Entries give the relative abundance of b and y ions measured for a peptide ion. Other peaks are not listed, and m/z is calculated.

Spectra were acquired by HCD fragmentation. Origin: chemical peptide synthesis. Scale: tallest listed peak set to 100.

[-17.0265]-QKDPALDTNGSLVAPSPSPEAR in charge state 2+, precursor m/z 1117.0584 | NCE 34
175.119 15 y1
240.134 9 b2
246.156 15 y2
355.161 15 b3
472.251 12 y4
523.251 18 b5
612.299 5 b12^2
636.335 28 b6
656.336 27 y6
743.368 10 y7
751.362 15 b7
840.421 100 y8
852.410 5 b8
911.458 80 y9
939.981 5 y19^2
966.453 5 b9
1010.527 30 y10
1123.611 18 y11
1210.643 13 y12
1267.664 31 y13
1381.707 17 y14
1482.755 25 y15
1597.782 35 y16
1710.866 10 y17

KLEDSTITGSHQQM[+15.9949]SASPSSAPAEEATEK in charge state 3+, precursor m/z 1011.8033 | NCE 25
377.203 9 y3
448.240 9 y4
486.256 27 b4
577.283 18 y5
649.323 27 b12^2
713.352 18 b13^2
786.870 18 b14^2
787.420 9 b7
865.904 36 b16^2
874.415 73 y8
888.467 18 b8
909.420 91 b17^2
945.452 9 y9
1001.463 18 b19^2
1032.484 9 y10
1044.979 18 b20^2
1073.471 9 y21^2
1080.497 36 b21^2
1119.516 9 y11
1123.995 27 y22^2
1169.580 18 b11
1216.569 100 y12
1274.577 18 y25^2
1297.638 9 b12
1303.601 45 y13
1396.612 18 y27^2
1461.670 9 y15

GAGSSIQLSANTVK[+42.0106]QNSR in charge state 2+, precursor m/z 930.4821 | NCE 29
175.119 3 y1
186.087 4 b3
360.151 4 b5
376.194 6 y3
504.252 19 y4
601.294 8 b7
674.358 33 y5
714.378 6 b8
773.426 6 y6
801.410 6 b9
874.474 20 y7
988.517 35 y8
1059.554 49 y9
1146.586 100 y10
1259.670 63 y11
1387.729 48 y12

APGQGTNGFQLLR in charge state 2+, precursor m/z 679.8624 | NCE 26
169.097 9 b2
175.119 10 y1
226.119 3 b3
288.203 6 y2
354.177 17 b4
401.287 7 y3
411.199 3 b5
512.246 2 b6
529.346 6 y4
567.307 4 y10^2
595.817 8 y11^2
626.289 3 b7
644.344 100 y12^2
676.414 3 y5
733.436 11 y6
830.379 2 b9
847.478 13 y7
948.526 8 y8
958.438 2 b10
1005.548 37 y9
1071.522 2 b11
1133.606 4 y10
1184.606 3 b12
1190.628 24 y11

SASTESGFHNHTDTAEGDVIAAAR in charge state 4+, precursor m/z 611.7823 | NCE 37
159.076 17 b2
175.119 20 y1
246.108 3 b3
246.156 7 y2
251.161 4 y5^2
317.193 28 y3
388.230 100 y4
476.199 2 b5
501.314 56 y5
600.383 8 y6
620.252 1 b7
628.768 2 b12^2
686.282 5 b13^2
715.410 3 y7
736.805 6 b14^2
772.324 4 b15^2
836.845 5 b16^2
865.356 2 b17^2
901.474 3 y9
904.380 2 b9
922.870 21 b18^2
972.404 1 b19^2
1018.422 2 b10
1155.481 3 b11
1256.529 1 b12
1371.556 3 b13